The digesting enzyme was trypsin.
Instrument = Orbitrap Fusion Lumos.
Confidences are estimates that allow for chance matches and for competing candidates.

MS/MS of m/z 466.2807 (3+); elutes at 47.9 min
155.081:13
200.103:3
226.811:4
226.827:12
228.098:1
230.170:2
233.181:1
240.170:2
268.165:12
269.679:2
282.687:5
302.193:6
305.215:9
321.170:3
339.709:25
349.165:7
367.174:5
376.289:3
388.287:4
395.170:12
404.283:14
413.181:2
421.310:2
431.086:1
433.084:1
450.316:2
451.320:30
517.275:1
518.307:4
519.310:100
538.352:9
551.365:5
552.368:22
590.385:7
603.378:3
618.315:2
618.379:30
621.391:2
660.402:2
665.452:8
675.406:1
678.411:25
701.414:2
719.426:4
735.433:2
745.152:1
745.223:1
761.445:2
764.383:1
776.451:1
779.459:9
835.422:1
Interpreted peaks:
mz,ion
451.320,y(1) +K(tmtpro)
538.352,y(2) +S
269.679,y(2)²⁺
621.391,y(3) +T(-h2o)
678.411,y(4) +G
339.709,y(4)²⁺
779.459,y(5) +T
404.283,b(1) +(tmtpro)-V
519.310,b(2) +D
618.379,b(3) +V
719.426,b(4) +T
776.451,b(5) +G
603.378,y(3)-H2O
302.193,y(3)-H2O²⁺
660.402,y(4)-H2O
761.445,y(5)-H2O
701.414,b(4)-H2O
376.289,a(1)
590.385,a(3)
228.098,internal-GT(-h2o)S
305.215,cleaved tag
Candidate sequences:
  (tmtpro)-VDVTGT(-h2o)SK(tmtpro): highly likely, 90%
Mods: a TMTpro tag on the N-terminus, dehydration on T6 and a TMTpro tag on K8 | Formula: C49[13C]14H107N11[15N]4O19 | Calculated monoisotopic mass: 1395.8219 Da | Precursor mass error: -1.1 ppm | Share of listed intensity explained: 67% | Backbone bonds with an ion: 7 of 7 | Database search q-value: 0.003 | Measured neutral mass: 1395.820 Da | Order taken from the database: none